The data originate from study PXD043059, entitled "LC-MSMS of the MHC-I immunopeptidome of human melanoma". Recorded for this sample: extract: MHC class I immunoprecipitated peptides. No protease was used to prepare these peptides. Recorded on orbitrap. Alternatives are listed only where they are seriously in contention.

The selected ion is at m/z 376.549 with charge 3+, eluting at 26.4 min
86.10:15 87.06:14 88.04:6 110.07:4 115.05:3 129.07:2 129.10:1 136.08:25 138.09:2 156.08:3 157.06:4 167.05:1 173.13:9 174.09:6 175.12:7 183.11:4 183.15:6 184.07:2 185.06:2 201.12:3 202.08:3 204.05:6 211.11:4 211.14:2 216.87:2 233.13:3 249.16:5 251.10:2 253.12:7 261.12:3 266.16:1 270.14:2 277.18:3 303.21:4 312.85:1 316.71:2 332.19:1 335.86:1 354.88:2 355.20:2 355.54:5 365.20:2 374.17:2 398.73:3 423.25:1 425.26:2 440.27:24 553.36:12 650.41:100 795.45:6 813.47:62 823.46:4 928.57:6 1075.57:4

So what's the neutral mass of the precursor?
1126.625 Da, i.e. (m/z − 1.00728) × 3.

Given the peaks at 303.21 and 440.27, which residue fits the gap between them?
For a gap of 137.06, the match is histidine (H), with residue mass 137.06.

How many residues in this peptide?
9 amino acid residues.

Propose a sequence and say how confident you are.
NSIYPIHKR
ID confidence: 99%

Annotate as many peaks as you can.
mz,ion
175.12,y1
303.21,y2
440.27,y3
553.36,y4
277.18,y4++
650.41,y5
813.47,y6
202.08,b2
423.25,y3-NH3
398.73,y6-NH3++
184.07,b2-H2O
185.06,b2-NH3
87.06,a1
174.09,a2
173.13,SI-CO internal
183.11,SI-H2O internal
183.15,PI-CO internal
201.12,SI internal
211.14,PI internal
233.13,YP-CO internal
261.12,YP internal
266.16,HK internal
86.10,immonium L/I
110.07,immonium H
136.08,immonium Y